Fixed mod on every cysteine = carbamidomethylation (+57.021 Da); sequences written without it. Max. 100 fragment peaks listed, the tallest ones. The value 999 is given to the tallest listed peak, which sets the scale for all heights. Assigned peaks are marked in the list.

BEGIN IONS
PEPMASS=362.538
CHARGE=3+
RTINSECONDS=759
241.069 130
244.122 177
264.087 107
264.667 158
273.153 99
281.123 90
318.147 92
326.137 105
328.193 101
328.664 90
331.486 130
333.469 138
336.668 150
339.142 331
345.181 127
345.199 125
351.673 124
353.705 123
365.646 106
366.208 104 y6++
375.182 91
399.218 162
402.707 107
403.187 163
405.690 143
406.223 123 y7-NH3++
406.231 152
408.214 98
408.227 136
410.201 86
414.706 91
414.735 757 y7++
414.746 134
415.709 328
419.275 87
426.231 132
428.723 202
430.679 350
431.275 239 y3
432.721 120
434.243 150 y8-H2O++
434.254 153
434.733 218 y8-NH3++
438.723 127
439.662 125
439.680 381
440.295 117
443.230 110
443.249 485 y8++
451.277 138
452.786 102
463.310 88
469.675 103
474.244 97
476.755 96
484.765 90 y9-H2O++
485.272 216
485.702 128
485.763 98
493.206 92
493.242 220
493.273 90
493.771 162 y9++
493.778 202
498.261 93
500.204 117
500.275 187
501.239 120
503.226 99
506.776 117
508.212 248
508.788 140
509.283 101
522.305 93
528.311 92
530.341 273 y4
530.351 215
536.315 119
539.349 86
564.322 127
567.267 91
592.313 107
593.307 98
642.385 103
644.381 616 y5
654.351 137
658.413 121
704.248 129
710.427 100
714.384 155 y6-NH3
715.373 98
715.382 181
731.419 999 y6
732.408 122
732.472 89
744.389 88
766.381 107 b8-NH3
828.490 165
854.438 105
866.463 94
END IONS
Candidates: {"VTGPSNVQKR": 0.99}
Mods: none; Formula: C45H80N16O15; Share of listed intensity explained: 28%; Bond coverage: 7 of 9; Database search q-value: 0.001; Protein's organism: Candidatus Lokiarchaeum

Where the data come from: The sample originates from Candidatus Lokiarchaeum ossiferum. Sample details: material: formaldehyde-crosslinked cell lysate; treatment: anti-Lokiactin antibody pull-down; extract: immunoprecipitation, on-bead digest. Proteins were cut into peptides with trypsin. Data acquired on timsTOF HT.